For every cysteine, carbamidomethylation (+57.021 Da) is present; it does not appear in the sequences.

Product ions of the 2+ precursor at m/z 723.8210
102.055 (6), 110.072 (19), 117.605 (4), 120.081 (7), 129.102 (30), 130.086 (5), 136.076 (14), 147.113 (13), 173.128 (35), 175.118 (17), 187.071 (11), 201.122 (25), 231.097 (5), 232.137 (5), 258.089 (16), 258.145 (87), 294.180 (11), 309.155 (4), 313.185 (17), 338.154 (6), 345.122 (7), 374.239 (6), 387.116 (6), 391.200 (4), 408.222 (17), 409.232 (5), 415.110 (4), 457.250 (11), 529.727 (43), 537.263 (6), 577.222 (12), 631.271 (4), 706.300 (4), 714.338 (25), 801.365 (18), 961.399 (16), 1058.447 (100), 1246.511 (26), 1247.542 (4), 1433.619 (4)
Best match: TVGMPCSPCPQGR (99%)
Formula: C57H95N19O19S3
Calculated mass: 1445.6214 Da
Matched intensity: 65%
Precursor neutral mass: 1445.627 Da
What each peak is: 175.118 y1 | 232.137 y2 | 457.250 y4 | 714.338 y6 | 801.365 y7 | 961.399 y8 | 1058.447 y9 | 529.727 y9++ | 1246.511 y11 | 201.122 b2 | 258.145 b3 | 173.128 a2 | 258.089 int. PC | 345.122 int. PCS

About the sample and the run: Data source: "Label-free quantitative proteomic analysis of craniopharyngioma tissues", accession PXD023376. Taxonomy: Homo sapiens. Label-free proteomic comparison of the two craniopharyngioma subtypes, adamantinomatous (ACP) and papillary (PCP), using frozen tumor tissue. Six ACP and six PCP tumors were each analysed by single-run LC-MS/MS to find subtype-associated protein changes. Sample details: material: tumor tissue; clinical group: adamantinomatous craniopharyngioma. The protease used was trypsin. Which instrument and fragmentation? Q Exactive Plus and HCD.